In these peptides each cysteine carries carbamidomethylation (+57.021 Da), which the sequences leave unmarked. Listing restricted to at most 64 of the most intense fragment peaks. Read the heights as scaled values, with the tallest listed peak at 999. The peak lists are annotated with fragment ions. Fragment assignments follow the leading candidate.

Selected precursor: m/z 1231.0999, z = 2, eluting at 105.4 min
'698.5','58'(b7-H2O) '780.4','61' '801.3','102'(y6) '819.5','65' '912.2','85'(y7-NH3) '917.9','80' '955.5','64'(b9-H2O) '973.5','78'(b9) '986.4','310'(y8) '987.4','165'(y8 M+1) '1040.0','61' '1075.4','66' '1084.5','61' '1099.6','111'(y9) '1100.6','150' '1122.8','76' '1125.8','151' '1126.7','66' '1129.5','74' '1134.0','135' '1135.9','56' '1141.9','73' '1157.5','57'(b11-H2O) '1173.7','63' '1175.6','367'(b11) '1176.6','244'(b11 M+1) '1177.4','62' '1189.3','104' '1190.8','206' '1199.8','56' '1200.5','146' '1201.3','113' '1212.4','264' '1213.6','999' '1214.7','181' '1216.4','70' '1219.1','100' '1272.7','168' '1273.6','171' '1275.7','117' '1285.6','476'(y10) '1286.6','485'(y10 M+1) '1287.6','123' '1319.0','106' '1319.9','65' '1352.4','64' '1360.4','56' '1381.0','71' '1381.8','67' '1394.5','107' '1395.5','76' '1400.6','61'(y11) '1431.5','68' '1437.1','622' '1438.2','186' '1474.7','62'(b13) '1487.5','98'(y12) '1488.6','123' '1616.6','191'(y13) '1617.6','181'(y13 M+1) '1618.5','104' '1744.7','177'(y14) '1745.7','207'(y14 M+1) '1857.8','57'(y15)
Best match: VTSTLTIKESDWLGQSMFTCR isolated at M+1
Certainty: about even
Could also be: VTSTLTIKESDWLGESMFTCR [less likely]
Another sequence also explains some of the peaks.

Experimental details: The sample was sourced from Homo sapiens. Conditions of this sample: method: Orbitrap Fusion Lumos, trypsin digest, CID. Protease for the digest: trypsin. Fragmentation was done with CID. Fragment masses are of low resolution, good to about 0.5 m/z.